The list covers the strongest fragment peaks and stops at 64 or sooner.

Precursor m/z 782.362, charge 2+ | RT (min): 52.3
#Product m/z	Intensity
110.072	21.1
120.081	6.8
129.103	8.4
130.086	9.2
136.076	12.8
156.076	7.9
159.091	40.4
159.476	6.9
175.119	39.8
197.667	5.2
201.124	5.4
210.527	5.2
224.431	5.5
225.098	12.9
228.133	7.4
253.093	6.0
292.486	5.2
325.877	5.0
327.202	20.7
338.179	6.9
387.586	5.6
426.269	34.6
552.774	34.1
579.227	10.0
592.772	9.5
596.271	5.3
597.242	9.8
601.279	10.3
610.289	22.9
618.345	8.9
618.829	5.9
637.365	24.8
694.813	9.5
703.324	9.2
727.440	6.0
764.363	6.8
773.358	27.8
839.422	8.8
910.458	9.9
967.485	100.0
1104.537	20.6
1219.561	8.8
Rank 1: GTWDHGASDVSLYR
Reliability: very high, 99%
Alternatives: -
Molecular formula: C68H98N20O23; Matched intensity: 72%; From protein: Collagen alpha-1(XII) chain (COL12A1, Q99715); Residues: 1673-1686; Taxon: Homo sapiens; Observed mass: 1562.709 Da; Residues whose order the peaks leave open: G1-T2, S8-D9, V10-L12
Peak assignments: 110.072 imm. H, 136.076 imm. Y, 159.091 imm. W, 175.119 y1, 201.124 internal SL, 225.098 internal DH-CO, 253.093 internal DH, 338.179 y2, 552.774 y10²⁺, 579.227 b5-H2O, 597.242 b5, 601.279 y11-H2O²⁺, 610.289 y11²⁺, 637.365 y5, 694.813 y12-NH3²⁺, 703.324 y12²⁺, 773.358 p-H2O²⁺, 839.422 y7, 910.458 y8, 967.485 y9, 1104.537 y10, 1219.561 y11

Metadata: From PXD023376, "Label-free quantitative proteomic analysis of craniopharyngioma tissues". Source species: Homo sapiens. Protein cleavage by trypsin. The peptide ions were fragmented by HCD; the mass spectrometer was Q Exactive Plus.